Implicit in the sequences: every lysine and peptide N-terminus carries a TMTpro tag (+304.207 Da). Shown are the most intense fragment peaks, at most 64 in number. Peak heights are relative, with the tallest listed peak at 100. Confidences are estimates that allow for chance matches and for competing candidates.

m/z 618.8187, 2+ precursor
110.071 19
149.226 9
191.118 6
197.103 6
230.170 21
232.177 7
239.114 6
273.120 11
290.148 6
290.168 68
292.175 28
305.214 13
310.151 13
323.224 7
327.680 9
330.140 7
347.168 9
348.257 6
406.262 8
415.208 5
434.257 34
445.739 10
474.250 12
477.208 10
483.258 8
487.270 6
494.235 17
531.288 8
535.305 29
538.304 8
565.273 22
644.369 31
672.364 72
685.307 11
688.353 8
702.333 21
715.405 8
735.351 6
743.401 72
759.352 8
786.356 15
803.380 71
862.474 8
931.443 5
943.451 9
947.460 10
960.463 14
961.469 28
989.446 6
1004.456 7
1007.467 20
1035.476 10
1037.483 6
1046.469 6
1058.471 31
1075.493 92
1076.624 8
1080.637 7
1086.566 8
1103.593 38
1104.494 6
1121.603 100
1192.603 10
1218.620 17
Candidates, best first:
1) ETHAFGRD 0.99
Modified residues: only the fixed ones; Calculated monoisotopic mass: 1235.6219 Da; Precursor mass error: +0.7 ppm; Explained intensity: 48%; Backbone bonds with an ion: 7 of 7; Precursor neutral mass: 1235.623 Da; Residues whose order the peaks leave open: none
Peak assignments:
110.071,imm H
239.114,internal-TH
273.120,y2-NH3
290.148,y2
305.214,cleaved tag
310.151,internal-THA
330.140,y3-NH3
347.168,y3
406.262,a1
434.257,b1
445.739,b5^2
474.250,b6^2
477.208,y4-NH3
494.235,y4
535.305,b2
565.273,y5
644.369,a3
672.364,b3
685.307,y6-NH3
702.333,y6
715.405,a4
743.401,b4
786.356,y7-NH3
803.380,y7
1086.566,b7-NH3
1103.593,b7

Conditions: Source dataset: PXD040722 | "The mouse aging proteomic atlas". The sample was prepared from Mus musculus. Experimental condition: strain: C57BL/6J; genotype: wild type; mixed in run: ages 6, 15, 24 and 30 months. The proteins were cleaved with trypsin. Mass spectrometer used: Orbitrap Fusion Lumos.